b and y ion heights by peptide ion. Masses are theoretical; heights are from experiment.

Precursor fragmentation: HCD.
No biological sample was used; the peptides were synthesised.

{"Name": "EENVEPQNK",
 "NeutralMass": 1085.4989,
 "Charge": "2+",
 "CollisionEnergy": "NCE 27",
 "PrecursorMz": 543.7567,
 "ions": [[147.113, 11, "y1"], [259.092, 12, "b2"], [373.135, 6, "b3"], [486.267, 100, "y4"], [615.310, 60, "y5"], [714.378, 13, "y6"], [828.421, 31, "y7"]]}

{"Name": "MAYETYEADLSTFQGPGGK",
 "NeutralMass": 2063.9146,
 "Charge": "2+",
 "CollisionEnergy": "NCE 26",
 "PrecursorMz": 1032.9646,
 "ions": [[147.113, 1, "y1"], [203.085, 17, "b2"], [204.134, 4, "y2"], [261.156, 5, "y3"], [358.208, 27, "y4"], [366.148, 33, "b3"], [415.230, 75, "y5"], [495.191, 32, "b4"], [543.289, 28, "y6"], [596.238, 29, "b5"], [690.357, 30, "y7"], [759.302, 21, "b6"], [785.873, 2, "y15^2"], [791.405, 44, "y8"], [850.394, 2, "y16^2"], [878.437, 100, "y9"], [888.344, 28, "b7"], [931.926, 12, "y17^2"], [959.382, 19, "b8"], [991.521, 44, "y10"], [1074.408, 27, "b9"], [1106.548, 81, "y11"], [1177.585, 91, "y12"], [1187.493, 15, "b10"], [1274.525, 5, "b11"], [1306.627, 81, "y13"], [1469.691, 44, "y14"], [1570.738, 28, "y15"], [1699.781, 6, "y16"]]}

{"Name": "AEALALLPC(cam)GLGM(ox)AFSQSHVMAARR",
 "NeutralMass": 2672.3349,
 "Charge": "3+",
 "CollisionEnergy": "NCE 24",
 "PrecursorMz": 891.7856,
 "ions": [[175.119, 2, "y1"], [201.087, 4, "b2"], [272.124, 9, "b3"], [385.208, 6, "b4"], [456.245, 10, "b5"], [569.329, 25, "b6"], [682.413, 14, "b7"], [867.930, 2, "y16^2"], [947.945, 2, "y17^2"], [996.472, 100, "y18^2"], [1053.014, 25, "y19^2"], [1109.556, 19, "y20^2"], [1142.585, 1, "y10"], [1145.074, 14, "y21^2"], [1172.068, 1, "b23^2"], [1201.616, 2, "y22^2"], [1237.135, 1, "y23^2"], [1301.656, 1, "y24^2"]]}

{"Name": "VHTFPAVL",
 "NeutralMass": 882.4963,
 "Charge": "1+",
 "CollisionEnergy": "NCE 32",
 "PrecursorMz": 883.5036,
 "ions": [[231.170, 9, "y2"], [237.135, 100, "b2"], [338.182, 97, "b3"], [399.260, 39, "y4"], [485.251, 17, "b4"], [546.329, 12, "y5"], [653.341, 8, "b6"], [752.409, 6, "b7"], [784.435, 4, "y7"]]}

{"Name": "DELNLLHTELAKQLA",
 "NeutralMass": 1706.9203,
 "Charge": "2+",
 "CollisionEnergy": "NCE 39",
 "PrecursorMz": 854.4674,
 "ions": [[203.139, 6, "y2"], [245.077, 100, "b2"], [331.198, 4, "y3"], [358.161, 35, "b3"], [459.293, 9, "y4"], [472.204, 40, "b4"], [530.330, 3, "y5"], [585.288, 33, "b5"], [643.414, 1, "y6"], [698.372, 7, "b6"], [753.402, 2, "b13^2"], [835.431, 12, "b7"], [873.504, 1, "y8"], [936.479, 9, "b8"], [1010.563, 3, "y9"], [1065.521, 14, "b9"], [1123.647, 1, "y10"], [1178.605, 11, "b10"], [1249.642, 8, "b11"]]}

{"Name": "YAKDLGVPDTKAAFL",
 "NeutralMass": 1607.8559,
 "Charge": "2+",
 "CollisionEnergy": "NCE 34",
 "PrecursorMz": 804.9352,
 "ions": [[132.102, 5, "y1"], [235.108, 24, "b2"], [279.170, 45, "y2"], [350.207, 2, "y3"], [363.203, 20, "b3"], [431.737, 2, "y8^2"], [478.230, 100, "b4"], [549.340, 19, "y5"], [591.314, 36, "b5"], [630.335, 10, "b12^2"], [648.335, 21, "b6"], [650.387, 29, "y6"], [665.854, 6, "b13^2"], [687.885, 7, "y13^2"], [723.404, 2, "y14^2"], [739.388, 2, "b14^2"], [747.404, 77, "b7"], [765.414, 5, "y7"], [844.456, 15, "b8"], [862.467, 76, "y8"], [959.483, 6, "b9"], [961.535, 5, "y9"], [1018.557, 13, "y10"], [1060.531, 5, "b10"], [1131.641, 5, "y11"], [1188.626, 2, "b11"], [1246.668, 7, "y12"], [1259.663, 1, "b12"], [1330.700, 4, "b13"], [1374.763, 2, "y13"]]}

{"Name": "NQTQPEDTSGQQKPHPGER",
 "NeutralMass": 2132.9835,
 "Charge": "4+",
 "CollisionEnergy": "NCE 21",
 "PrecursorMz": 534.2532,
 "ions": [[229.622, 2, "y4^2"], [243.109, 35, "b2"], [344.156, 4, "b3"], [441.225, 5, "y12^3"], [472.215, 9, "b4"], [522.582, 5, "y14^3"], [554.933, 100, "y15^3"], [567.294, 4, "y10^2"], [591.943, 22, "b16^3"], [597.619, 13, "y16^3"], [610.810, 7, "y11^2"], [631.301, 66, "y17^3"], [718.847, 4, "y13^2"], [831.895, 40, "y15^2"]]}

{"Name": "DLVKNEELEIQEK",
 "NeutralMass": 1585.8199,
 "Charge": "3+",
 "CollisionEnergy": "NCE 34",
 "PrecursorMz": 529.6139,
 "ions": [[147.113, 17, "y1"], [229.118, 73, "b2"], [259.153, 3, "y4^2"], [276.155, 42, "y2"], [328.187, 14, "b3"], [404.214, 42, "y3"], [456.282, 2, "b4"], [471.251, 11, "b8^2"], [517.298, 97, "y4"], [570.325, 12, "b5"], [630.328, 37, "y10^2"], [646.341, 100, "y5"], [679.862, 27, "y11^2"], [699.367, 28, "b6"], [759.425, 68, "y6"], [828.410, 38, "b7"], [888.467, 18, "y7"], [941.494, 5, "b8"], [1017.510, 12, "y8"], [1131.553, 39, "y9"]]}

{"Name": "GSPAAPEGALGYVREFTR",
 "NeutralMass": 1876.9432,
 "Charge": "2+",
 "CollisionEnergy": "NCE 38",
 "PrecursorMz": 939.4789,
 "ions": [[175.119, 87, "y1"], [242.114, 34, "b3"], [313.151, 61, "b4"], [384.188, 21, "b5"], [423.235, 32, "y3"], [552.278, 24, "y4"], [634.841, 80, "y11^2"], [747.889, 100, "y13^2"], [783.407, 36, "y14^2"], [807.447, 10, "y6"], [818.926, 9, "y15^2"], [867.452, 56, "y16^2"], [1494.770, 33, "y13"]]}